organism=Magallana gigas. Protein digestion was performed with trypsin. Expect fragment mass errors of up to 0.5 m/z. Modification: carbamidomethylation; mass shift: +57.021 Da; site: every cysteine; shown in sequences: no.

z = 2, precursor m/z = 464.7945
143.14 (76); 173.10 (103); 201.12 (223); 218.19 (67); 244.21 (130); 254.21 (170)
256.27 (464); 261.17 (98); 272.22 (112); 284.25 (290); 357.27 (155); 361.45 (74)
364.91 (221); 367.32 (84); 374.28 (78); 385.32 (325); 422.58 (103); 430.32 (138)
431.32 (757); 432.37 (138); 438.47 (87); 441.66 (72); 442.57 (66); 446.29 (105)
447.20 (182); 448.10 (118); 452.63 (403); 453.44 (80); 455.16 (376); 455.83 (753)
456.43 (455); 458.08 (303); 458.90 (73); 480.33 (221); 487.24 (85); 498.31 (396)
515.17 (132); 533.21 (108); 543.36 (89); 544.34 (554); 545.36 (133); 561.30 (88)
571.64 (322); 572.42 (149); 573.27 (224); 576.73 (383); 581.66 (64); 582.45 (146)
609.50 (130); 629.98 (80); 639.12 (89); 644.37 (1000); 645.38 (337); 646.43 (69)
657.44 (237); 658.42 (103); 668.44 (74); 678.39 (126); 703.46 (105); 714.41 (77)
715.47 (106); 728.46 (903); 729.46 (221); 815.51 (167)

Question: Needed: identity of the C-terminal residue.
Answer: K (lysine).

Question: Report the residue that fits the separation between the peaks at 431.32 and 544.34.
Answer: The spacing of 113.02 matches leucine or isoleucine (L/I), whose residue mass is 113.08.

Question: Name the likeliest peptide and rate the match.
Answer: LSALLGINK (0.99)

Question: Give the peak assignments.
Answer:
y2 +NK 261.17
y3 +I 374.28
y4 +G 431.32
y5 +L 544.34
y6 +L 657.44
y7 +A 728.46
y7++ 364.91
y8 +S 815.51
b2 +LS 201.12
b3 +A 272.22
b4 +L 385.32
b5 +L 498.31
b7 +GI 668.44
b3-H2O 254.21
b4-H2O 367.32
b5-H2O 480.33
a2 173.10
a3 244.21
a4 or y3-NH3 357.27
precursor-H2O++ 455.83
y4 iso1 432.37
y5 iso1 545.36
y6 iso1 658.42
y7 iso1 729.46

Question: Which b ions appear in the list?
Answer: b2, b3, b4, b5 and b7.

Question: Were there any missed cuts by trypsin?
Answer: Missed cleavages: none.